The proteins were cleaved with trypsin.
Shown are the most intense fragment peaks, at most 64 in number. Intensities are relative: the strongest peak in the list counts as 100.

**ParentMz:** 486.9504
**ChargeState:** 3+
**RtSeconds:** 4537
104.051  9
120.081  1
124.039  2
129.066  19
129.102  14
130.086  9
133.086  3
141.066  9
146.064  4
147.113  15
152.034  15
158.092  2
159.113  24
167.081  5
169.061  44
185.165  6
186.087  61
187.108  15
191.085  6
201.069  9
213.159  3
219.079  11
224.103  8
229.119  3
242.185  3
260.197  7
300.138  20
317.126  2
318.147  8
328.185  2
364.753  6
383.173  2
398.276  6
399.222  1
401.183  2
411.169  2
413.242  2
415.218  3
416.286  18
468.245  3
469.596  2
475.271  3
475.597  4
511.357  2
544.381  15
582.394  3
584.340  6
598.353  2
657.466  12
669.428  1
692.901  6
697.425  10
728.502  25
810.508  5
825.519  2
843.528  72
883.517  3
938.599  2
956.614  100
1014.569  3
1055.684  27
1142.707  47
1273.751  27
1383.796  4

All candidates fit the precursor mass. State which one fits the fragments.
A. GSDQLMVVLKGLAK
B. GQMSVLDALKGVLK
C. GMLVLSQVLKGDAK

The answer is GQMSVLDALKGVLK, option B. Matches (b and y ions) = 3 for A, 14 for B and 1 for C.

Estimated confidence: confident, 99%
Fragment matches: y1+ 147.113, y2+ 260.197, y4+ 416.286, y5+ 544.381, y6+ 657.466, y7+ 728.502, y7++ 364.753, y8+ 843.528, y9+ 956.614, y10+ 1055.684, y11+ 1142.707, y12+ 1273.751, b2+ 186.087, b3+ 317.126, y1-H2O+ 129.102, y1-NH3+ 130.086, y2-H2O+ 242.185, y4-H2O+ 398.276, y8-H2O+ 825.519, y9-H2O+ 938.599, y13-H2O+ 1383.796, y13-NH3++ 692.901, b2-NH3+ 169.061, a2+ 158.092, int. SV-CO 159.113, int. VL-CO 185.165, int. SV 187.108, int. MS-CO 191.085, int. MS-H2O 201.069, int. VL 213.159, int. MS 219.079, int. LD 229.119, int. MSV-H2O 300.138, int. MSV 318.147, int. VLD 328.185, int. VLDA 399.222, int. LDAL 413.242, int. SVLD 415.218, imm M 104.051